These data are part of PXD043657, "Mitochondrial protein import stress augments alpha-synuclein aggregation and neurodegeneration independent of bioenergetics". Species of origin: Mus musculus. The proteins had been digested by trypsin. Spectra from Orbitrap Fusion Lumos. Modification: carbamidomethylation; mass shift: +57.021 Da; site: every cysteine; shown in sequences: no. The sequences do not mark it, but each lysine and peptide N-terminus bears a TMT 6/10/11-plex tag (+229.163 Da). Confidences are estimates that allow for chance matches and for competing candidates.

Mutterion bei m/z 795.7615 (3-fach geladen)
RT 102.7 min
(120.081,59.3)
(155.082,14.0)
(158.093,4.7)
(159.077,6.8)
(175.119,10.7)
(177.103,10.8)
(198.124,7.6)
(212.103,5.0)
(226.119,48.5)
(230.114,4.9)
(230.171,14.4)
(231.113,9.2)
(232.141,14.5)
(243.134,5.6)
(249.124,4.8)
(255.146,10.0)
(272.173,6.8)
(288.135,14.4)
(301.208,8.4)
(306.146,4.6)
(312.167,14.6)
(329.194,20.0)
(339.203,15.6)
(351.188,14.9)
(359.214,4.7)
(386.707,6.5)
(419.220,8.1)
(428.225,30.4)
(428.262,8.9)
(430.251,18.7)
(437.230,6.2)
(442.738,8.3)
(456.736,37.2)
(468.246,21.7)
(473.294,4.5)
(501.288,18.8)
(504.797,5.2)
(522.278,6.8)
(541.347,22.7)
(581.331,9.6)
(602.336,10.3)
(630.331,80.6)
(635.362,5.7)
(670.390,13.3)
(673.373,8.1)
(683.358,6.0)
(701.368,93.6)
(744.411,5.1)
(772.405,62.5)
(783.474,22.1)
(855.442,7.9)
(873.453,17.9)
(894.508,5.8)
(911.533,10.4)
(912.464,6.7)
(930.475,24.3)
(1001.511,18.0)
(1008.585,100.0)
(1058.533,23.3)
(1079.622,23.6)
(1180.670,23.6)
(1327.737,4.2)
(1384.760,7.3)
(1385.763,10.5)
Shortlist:
#1 AEAEAATGAGFTAPQIELVGPR - 0.50
#2 AEAEAATGAGFTAPQLELVGPR - 0.50
Mass alone cannot separate the I and L versions.
What each peak is, assuming the first: 1008.585 [y9], 701.368 [b5], 630.331 [b4], 772.405 [b6], 120.081 [imm(F)], 226.119 [PQ internal], 930.475 [b8], 1180.670 [y11], 1079.622 [y10], 1058.533 [b10], 541.347 [y5], 783.474 [y7], 468.246 [PQIE internal], 329.194 [y3], 501.288 [b3], 430.251 [b2], 1001.511 [b9], 873.453 [b7], 339.203 [PQI internal], 312.167 [y3-NH3], 230.171 [whole tag], 288.135 [GFT-H2O internal], 155.082 [GP internal], 670.390 [y6], 175.119 [y1], 1385.763 [y13+i], 911.533 [y8], 602.336 [a4], 255.146 [y2-NH3], 581.331 [PQIEL internal], 231.113 [FT-H2O internal], 428.262 [y4], 301.208 [b1], 673.373 [a5], 855.442 [b7-H2O], 198.124 [PQ-CO internal], 1384.760 [y13], 159.077 [TG internal], 272.173 [y2], 912.464 [b8-H2O], 683.358 [b5-H2O], 894.508 [y8-NH3], 243.134 [IE internal], 504.797 [y9^2], 744.411 [a6], 212.103 [ATG-H2O internal], 230.114 [ATG internal], 249.124 [FT internal], 158.093 [y1-NH3], 306.146 [GFT internal], 473.294 [a3], 1327.737 [y12]